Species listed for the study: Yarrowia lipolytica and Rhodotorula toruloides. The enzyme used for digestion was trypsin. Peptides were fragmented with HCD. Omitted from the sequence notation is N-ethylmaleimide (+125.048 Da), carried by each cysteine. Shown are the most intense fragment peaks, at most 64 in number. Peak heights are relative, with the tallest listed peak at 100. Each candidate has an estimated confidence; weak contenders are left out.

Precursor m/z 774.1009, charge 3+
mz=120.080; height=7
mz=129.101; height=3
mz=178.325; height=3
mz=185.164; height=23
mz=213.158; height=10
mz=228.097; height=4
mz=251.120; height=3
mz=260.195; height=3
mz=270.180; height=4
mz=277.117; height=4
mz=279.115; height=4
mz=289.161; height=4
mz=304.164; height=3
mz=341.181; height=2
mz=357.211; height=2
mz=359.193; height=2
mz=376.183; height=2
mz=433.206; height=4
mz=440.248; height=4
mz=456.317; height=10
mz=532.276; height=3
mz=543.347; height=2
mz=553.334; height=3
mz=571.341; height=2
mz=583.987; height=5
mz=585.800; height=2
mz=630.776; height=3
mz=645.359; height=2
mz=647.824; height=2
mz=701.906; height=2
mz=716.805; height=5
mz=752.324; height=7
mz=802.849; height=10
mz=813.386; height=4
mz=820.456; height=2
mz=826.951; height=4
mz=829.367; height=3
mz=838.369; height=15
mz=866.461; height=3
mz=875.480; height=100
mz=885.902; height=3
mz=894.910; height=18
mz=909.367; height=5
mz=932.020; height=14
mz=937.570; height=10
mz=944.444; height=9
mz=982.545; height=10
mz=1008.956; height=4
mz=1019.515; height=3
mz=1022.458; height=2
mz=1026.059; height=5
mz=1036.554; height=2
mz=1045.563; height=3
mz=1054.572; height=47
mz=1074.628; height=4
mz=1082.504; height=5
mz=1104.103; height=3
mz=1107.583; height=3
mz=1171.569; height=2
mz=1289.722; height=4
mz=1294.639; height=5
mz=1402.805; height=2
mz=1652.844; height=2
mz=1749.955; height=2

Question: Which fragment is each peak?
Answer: 129.101 y1-H2O+ | 185.164 a2+ | 213.158 b2+ | 260.195 y2+ | 270.180 b3+ | 357.211 b4+ | 359.193 int(GSTL) | 440.248 b5-H2O+ | 456.317 y4+ | 543.347 a6+ | 553.334 b6-H2O+ | 571.341 b6+ | 645.359 y12++ | 701.906 y13++ | 826.951 y15++ | 875.480 y16++ | 932.020 y17++ | 937.570 y9+ | 982.545 y18++ | 1026.059 y19++ | 1045.563 y20-H2O++ | 1054.572 y20++ | 1074.628 y10+ | 1104.103 y21++ | 1289.722 y12+ | 1402.805 y13+ | 1749.955 y16+

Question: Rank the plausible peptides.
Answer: LVGSTLPSYLSQHPEAALPVLK
Posterior probability: 99%

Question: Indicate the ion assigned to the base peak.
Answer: The ion y16++ accounts for m/z 875.480: the last 16 residues (PSYLSQHPEAALPVLK), charge 2+.

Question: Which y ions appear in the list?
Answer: y2, y4, y9, y10, y12, y13, y15, y16, y17, y18, y19, y20 and y21.

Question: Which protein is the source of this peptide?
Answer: BY PROTMAP: gi|472587693|gb|EMS25189.1| DNA polymerase phi subunit [Rhodosporidium toruloides NP11] gi|647398750|emb|CDR42965.1| RHTO0S07e05952g1_1 [Rhodosporidium toruloides] (FGENESH: predicted gene_7.177, A0A0K3CL55, Rhodotorula toruloides), residues 409 to 430; it is shared, with other genes numbering 1.